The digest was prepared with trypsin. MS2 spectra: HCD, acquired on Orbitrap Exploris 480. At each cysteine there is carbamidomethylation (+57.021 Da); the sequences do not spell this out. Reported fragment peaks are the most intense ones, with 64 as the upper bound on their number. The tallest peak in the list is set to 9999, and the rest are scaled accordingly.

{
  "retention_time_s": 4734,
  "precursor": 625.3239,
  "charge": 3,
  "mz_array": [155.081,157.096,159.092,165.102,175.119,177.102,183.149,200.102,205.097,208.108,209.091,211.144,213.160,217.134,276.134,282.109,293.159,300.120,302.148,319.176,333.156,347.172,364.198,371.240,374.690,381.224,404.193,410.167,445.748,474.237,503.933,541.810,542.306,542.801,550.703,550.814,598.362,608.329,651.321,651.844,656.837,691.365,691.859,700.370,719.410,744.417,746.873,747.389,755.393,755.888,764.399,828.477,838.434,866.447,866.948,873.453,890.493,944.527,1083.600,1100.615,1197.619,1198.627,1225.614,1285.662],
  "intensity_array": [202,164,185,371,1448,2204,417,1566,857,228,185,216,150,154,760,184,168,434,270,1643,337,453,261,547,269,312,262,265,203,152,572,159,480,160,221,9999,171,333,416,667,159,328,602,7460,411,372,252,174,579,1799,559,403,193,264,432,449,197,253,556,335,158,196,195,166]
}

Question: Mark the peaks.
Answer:
- 175.119: y(1)
- 177.102: internal GF-CO
- 183.149: internal PI-CO
- 200.102: b(3)
- 205.097: internal GF
- 211.144: internal PI
- 276.134: internal FQ
- 282.109: internal PSD-H2O
- 300.120: internal PSD
- 319.176: a(4)
- 333.156: internal GFQ
- 347.172: b(4)
- 371.240: y(3)
- 381.224: y(6)++
- 404.193: internal AGFQ
- 445.748: y(7)++
- 541.810: y(9)-H2O++
- 542.306: y(9)-NH3++
- 550.814: y(9)++
- 608.329: y(10)++
- 651.844: y(11)++
- 691.365: y(12)-H2O++
- 691.859: y(12)-NH3++
- 700.370: y(12)++
- 744.417: y(6)-NH3
- 755.393: y(13)-H2O++
- 755.888: y(13)-NH3++
- 764.399: y(13)++
- 866.447: y(15)++
- 866.948: y(15)++ iso1
- 873.453: y(7)-NH3
- 1083.600: y(9)-NH3
- 1100.615: y(9)
- 1198.627: y(10)-NH3
- 1285.662: y(11)-NH3

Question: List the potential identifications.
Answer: AAGFQPSDPIEFSRPVR (confidence 0.99)

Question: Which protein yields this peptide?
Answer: Glyoxalase (Bleomycin resistance protein), dioxygenase superfamily (Rmet_2890, Q1LJB3), residues 98 to 114.

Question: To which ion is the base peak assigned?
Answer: You are looking at y(9)++ at m/z 550.814, which corresponds to the last 9 residues (PIEFSRPVR), charge 2+.

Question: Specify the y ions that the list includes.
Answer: y1, y3, y6, y7, y9, y10, y11, y12, y13 and y15.